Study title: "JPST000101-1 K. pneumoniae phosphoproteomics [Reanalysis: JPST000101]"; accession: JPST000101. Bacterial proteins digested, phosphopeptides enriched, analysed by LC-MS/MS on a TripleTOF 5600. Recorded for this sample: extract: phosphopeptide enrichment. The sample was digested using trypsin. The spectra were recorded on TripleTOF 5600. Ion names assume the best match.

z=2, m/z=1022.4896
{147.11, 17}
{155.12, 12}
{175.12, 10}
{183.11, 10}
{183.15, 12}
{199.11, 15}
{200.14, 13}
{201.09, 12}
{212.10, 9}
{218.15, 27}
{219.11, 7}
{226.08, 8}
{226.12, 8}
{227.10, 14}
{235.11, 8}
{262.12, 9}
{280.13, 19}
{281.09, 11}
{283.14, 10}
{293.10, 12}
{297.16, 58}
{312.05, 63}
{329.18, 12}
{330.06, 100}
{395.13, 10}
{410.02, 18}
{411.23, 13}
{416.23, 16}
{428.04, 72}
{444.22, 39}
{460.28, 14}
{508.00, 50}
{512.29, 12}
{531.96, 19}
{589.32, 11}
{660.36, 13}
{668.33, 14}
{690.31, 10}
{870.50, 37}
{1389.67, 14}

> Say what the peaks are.
- 147.11: y1
- 183.11: b2-H3PO4
- 200.14: y2-H2O
- 218.15: y2
- 281.09: b2
- 297.16: b3-H3PO4
- 329.18: y3-H2O
- 395.13: b3
- 411.23: PIAE internal
- 444.22: b4-H3PO4
- 460.28: y4
- 589.32: y5
- 660.36: y6
- 870.50: y8
- 1389.67: y12

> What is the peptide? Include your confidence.
S(ph)LNFLDFEQPIAELEAK
How sure: confident
Runners-up: none in contention

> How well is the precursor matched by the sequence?
theoretical_mz=1022.4874; error=+2.2 ppm.

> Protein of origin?
Acetyl-coenzyme A carboxylase carboxyl transferase subunit alpha (accA, A6T4Y7), residues 2 to 18.